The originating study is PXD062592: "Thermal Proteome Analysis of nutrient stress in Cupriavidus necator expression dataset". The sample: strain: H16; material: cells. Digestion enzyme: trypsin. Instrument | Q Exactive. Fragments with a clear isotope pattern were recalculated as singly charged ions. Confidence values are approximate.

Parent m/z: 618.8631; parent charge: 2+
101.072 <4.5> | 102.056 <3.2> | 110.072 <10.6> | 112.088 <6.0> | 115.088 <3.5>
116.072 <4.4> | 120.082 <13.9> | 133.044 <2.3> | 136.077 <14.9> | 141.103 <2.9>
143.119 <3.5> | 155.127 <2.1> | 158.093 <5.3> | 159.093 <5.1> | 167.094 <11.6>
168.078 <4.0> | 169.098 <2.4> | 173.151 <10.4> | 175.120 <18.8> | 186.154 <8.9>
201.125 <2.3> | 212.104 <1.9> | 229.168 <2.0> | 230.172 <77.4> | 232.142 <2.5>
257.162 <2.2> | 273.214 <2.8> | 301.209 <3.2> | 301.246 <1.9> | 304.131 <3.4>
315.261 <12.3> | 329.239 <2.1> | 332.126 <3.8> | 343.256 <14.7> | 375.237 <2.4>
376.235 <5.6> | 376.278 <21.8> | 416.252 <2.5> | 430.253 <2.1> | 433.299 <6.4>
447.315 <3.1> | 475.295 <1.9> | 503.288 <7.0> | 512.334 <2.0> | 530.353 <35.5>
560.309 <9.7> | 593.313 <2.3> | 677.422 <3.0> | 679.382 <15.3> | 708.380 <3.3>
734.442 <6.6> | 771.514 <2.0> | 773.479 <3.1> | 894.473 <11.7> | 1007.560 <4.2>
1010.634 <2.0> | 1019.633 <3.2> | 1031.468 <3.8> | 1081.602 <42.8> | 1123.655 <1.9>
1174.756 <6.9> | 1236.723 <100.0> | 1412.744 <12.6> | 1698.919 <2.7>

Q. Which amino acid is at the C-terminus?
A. It is lysine (K).

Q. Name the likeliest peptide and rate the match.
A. (tmt)-LC(cam)GFPGK(tmt), 99%

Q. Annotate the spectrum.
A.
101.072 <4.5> n/a | 102.056 <3.2> n/a | 110.072 <10.6> n/a | 112.088 <6.0> n/a | 115.088 <3.5> n/a
116.072 <4.4> n/a | 120.082 <13.9> imm(F) | 133.044 <2.3> imm(C(cam)) | 136.077 <14.9> n/a | 141.103 <2.9> n/a
143.119 <3.5> n/a | 155.127 <2.1> n/a | 158.093 <5.3> n/a | 159.093 <5.1> n/a | 167.094 <11.6> n/a
168.078 <4.0> n/a | 169.098 <2.4> n/a | 173.151 <10.4> n/a | 175.120 <18.8> n/a | 186.154 <8.9> n/a
201.125 <2.3> n/a | 212.104 <1.9> n/a | 229.168 <2.0> n/a | 230.172 <77.4> tag ion | 232.142 <2.5> n/a
257.162 <2.2> n/a | 273.214 <2.8> n/a | 301.209 <3.2> n/a | 301.246 <1.9> n/a | 304.131 <3.4> n/a
315.261 <12.3> a1 | 329.239 <2.1> n/a | 332.126 <3.8> n/a | 343.256 <14.7> b1 | 375.237 <2.4> n/a
376.235 <5.6> n/a | 376.278 <21.8> y1 | 416.252 <2.5> n/a | 430.253 <2.1> n/a | 433.299 <6.4> y2
447.315 <3.1> n/a | 475.295 <1.9> a2 | 503.288 <7.0> b2 | 512.334 <2.0> n/a | 530.353 <35.5> y3
560.309 <9.7> b3 | 593.313 <2.3> n/a | 677.422 <3.0> y4 | 679.382 <15.3> n/a | 708.380 <3.3> n/a
734.442 <6.6> y5 | 771.514 <2.0> n/a | 773.479 <3.1> n/a | 894.473 <11.7> y6 | 1007.560 <4.2> n/a
1010.634 <2.0> n/a | 1019.633 <3.2> n/a | 1031.468 <3.8> n/a | 1081.602 <42.8> n/a | 1123.655 <1.9> n/a
1174.756 <6.9> n/a | 1236.723 <100.0> p | 1412.744 <12.6> n/a | 1698.919 <2.7> n/a

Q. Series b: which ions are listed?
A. b1, b2 and b3.

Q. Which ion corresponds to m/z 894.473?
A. The peak at m/z 894.473 comes from y6, that is, the last 6 residues (CGFPGK), charge 1+.

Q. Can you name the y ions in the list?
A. y1, y2, y3, y4, y5 and y6.

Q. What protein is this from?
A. 3'-5' exonuclease (H16_A2372, Q0K954), residues 183 to 189.